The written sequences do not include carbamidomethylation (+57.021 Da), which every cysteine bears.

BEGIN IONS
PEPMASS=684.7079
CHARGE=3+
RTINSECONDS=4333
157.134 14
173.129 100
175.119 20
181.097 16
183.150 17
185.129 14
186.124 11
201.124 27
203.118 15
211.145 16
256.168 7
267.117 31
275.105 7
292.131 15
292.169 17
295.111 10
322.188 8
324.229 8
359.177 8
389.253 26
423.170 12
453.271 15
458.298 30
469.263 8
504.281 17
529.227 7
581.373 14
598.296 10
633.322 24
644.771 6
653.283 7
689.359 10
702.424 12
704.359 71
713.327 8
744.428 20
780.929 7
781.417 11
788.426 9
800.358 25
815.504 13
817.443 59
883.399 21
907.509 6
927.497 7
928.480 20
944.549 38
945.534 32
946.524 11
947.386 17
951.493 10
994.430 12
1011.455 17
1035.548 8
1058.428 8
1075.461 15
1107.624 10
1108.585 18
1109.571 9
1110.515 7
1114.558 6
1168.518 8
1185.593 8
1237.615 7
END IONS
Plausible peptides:
  SIYKPILEYQLAEDGGKK (99%)
Calculated monoisotopic mass: 2051.0939 Da
Matched intensity: 54%
Backbone bonds with an ion: 11 of 17
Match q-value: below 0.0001
Precursor neutral mass: 2051.102 Da
Order not shown by the fragments: S1-I2, Y3-K4, P5-I6, G15-K18
Peak labels:
m/z 389.253: y4
m/z 504.281: y5 +D
m/z 633.322: y6 +E
m/z 704.359: y7 +A
m/z 817.443: y8 +L
m/z 1108.585: y10 +YQ
m/z 1237.615: y11 +E
m/z 780.929: y14(2+) +PIL
m/z 201.124: b2 +SI
m/z 702.424: b6
m/z 815.504: b7 +L
m/z 944.549: b8 +E
m/z 1107.624: b9 +Y
m/z 927.497: y9-H2O
m/z 928.480: y9-NH3
m/z 173.129: a2
m/z 157.134: internal LA-CO
m/z 183.150: internal PI-CO
m/z 185.129: internal LA
m/z 186.124: internal GK
m/z 211.145: internal PI
m/z 292.131: internal YQ
m/z 292.169: internal YK
m/z 324.229: internal PIL
m/z 453.271: internal PILE
Likely co-fragmented peptide: M(ox)FQM(ox)SDEFFR [z=2] - y1 175.119, b2 295.111, y2 322.188, b3 423.170, y5 713.327, y6 800.358, y8 1075.461

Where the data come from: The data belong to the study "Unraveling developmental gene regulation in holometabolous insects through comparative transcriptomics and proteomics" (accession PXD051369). The sample under study is from Bombyx mori. Developmental time course of the silkworm Bombyx mori covering egg, larval, pupal and adult stages, profiled by paired proteomics and 3' RNA-seq from the same whole-animal samples. Five pooled replicates per timepoint were measured by label-free single-shot proteomics to characterise stage-specific protein dynamics and compare them with transcripts and with Drosophila melanogaster. Sample details: material: whole animal; time: pupa, day 3 post-pupation; stage: pupa. Proteolytic enzyme: trypsin. Instrument = Orbitrap Exploris 480; fragmentation = HCD.